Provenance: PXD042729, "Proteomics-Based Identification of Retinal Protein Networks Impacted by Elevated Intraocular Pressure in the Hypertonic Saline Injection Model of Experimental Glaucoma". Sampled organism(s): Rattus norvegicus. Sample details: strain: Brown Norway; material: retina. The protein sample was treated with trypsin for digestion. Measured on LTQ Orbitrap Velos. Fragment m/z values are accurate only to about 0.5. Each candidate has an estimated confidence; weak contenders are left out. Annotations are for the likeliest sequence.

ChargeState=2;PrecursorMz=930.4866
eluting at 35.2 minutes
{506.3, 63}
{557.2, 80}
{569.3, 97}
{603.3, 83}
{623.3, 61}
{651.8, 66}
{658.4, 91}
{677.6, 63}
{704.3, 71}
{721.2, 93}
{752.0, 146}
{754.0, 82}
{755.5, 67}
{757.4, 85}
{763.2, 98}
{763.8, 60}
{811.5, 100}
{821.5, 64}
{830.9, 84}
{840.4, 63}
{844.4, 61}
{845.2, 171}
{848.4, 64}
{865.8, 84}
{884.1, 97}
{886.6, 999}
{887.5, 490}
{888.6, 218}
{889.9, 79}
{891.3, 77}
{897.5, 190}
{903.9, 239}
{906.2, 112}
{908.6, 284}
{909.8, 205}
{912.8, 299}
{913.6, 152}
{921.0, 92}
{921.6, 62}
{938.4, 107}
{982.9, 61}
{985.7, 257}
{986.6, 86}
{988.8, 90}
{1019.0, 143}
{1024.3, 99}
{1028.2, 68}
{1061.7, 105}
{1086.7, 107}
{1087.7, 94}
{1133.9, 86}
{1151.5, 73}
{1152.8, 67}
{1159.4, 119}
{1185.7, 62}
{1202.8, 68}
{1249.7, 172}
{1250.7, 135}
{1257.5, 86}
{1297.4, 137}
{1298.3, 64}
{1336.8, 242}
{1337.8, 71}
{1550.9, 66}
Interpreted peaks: 658.4 -> y5, 886.6 -> y7 +PM, 985.7 -> y8 +V, 1086.7 -> y9 +T, 1249.7 -> y10 +Y, 1336.8 -> y11 +S, 763.2 -> y13^2+ +ST, 1202.8 -> b11, 506.3 -> b5-H2O, 757.4 -> b7-NH3, 921.6 -> precursor-H2O^2+, 887.5 -> y7 isotope, 986.6 -> y8 isotope, 1087.7 -> y9 isotope, 1250.7 -> y10 isotope, 1337.8 -> y11 isotope
Match: TAYSTSYTVPMELLKR (0.99)
Modifications: none | Calculated mass: 1858.9499 Da | Precursor mass error: +4.7 ppm | Intensity explained: 38% | Bond coverage: 7 of 15 | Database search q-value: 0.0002 | Stretches of unproven order: T1-Y3, S4-T5, P10-M11, E12-R16